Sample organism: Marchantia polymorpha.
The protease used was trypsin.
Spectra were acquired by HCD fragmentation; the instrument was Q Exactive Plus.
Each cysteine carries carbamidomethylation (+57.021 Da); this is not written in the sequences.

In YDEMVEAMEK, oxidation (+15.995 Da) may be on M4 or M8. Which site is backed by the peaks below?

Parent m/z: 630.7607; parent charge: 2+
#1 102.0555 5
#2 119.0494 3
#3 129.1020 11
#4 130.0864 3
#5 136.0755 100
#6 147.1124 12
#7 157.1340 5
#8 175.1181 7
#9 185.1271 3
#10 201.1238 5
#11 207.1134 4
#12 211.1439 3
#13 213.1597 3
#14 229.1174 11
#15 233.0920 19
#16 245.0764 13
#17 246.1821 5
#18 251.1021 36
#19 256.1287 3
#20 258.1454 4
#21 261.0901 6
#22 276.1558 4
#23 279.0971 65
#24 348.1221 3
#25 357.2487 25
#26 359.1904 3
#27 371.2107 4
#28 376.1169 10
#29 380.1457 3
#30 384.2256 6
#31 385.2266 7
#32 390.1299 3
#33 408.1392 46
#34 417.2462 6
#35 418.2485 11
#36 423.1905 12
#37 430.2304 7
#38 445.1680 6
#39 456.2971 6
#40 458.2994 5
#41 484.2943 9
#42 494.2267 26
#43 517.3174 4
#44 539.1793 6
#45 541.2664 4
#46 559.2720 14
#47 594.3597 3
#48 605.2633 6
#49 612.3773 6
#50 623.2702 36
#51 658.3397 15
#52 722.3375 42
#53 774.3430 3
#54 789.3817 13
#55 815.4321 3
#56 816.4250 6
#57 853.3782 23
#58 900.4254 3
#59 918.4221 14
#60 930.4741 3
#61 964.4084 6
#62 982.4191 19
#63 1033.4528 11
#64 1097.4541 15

Modification site M8, peptide YDEMVEAM[+15.9949]EK. y(4) at 494.2267, y(5) at 623.2702 and y(6) at 722.3375 can be explained by M8 but not by M4.

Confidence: 99%
Annotated peaks: 147.11 is y(1), 276.16 is y(2), 423.19 is y(3), 494.23 is y(4), 623.27 is y(5), 722.34 is y(6), 853.38 is y(7), 982.42 is y(8), 1097.45 is y(9), 279.10 is b(2), 408.14 is b(3), 539.18 is b(4), 129.10 is y(1)-H2O, 130.09 is y(1)-NH3, 258.15 is y(2)-H2O, 359.19 is y(3)-CH4SO, 430.23 is y(4)-CH4SO, 559.27 is y(5)-CH4SO, 605.26 is y(5)-H2O, 658.34 is y(6)-CH4SO, 789.38 is y(7)-CH4SO, 918.42 is y(8)-CH4SO, 964.41 is y(8)-H2O, 1033.45 is y(9)-CH4SO, 390.13 is b(3)-H2O, 251.10 is a(2), 380.15 is a(3), 201.12 is int VE-CO, 229.12 is int VE, 245.08 is int DE, 261.09 is int EM, 348.12 is int EAM[+15.9949], 376.12 is int DEM, 102.06 is immonium E, 136.08 is immonium Y